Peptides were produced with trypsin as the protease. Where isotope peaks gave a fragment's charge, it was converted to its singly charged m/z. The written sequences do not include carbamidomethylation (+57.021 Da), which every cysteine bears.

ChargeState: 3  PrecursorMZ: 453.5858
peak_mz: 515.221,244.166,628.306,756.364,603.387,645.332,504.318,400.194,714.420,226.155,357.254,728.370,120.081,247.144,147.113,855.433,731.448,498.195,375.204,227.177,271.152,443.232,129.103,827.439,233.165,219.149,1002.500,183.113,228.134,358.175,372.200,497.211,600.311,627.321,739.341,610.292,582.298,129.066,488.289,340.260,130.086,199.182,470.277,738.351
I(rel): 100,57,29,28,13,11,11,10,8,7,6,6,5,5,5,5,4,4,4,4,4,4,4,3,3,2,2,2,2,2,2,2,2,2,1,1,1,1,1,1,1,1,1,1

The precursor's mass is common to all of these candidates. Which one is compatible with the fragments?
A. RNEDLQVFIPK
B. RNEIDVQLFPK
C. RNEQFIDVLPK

Candidate A.

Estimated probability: 99%
Peaks accounted for: 147.113 = y_1 +K | 244.166 = y_2 +P | 357.254 = y_3 +I | 504.318 = y_4 +F | 603.387 = y_5 +V | 731.448 = y_6 +Q | 271.152 = b_2 +RN | 400.194 = b_3 +E | 515.221 = b_4 +D | 628.306 = b_5 +L | 756.364 = b_6 +Q | 855.433 = b_7 +V | 1002.500 = b_8 +F | 129.103 = y_1-H2O | 130.086 = y_1-NH3 | 226.155 = y_2-H2O | 714.420 = y_6-NH3 | 497.211 = b_4-H2O | 498.195 = b_4-NH3 | 610.292 = b_5-H2O | 738.351 = b_6-H2O | 739.341 = b_6-NH3 | 372.200 = a_3 | 600.311 = a_5 | 728.370 = a_6 | 827.439 = a_7 | 219.149 = internal-VF-CO | 228.134 = internal-QV | 247.144 = internal-VF | 375.204 = internal-QVF | 488.289 = internal-LQVF | 120.081 = imm(F)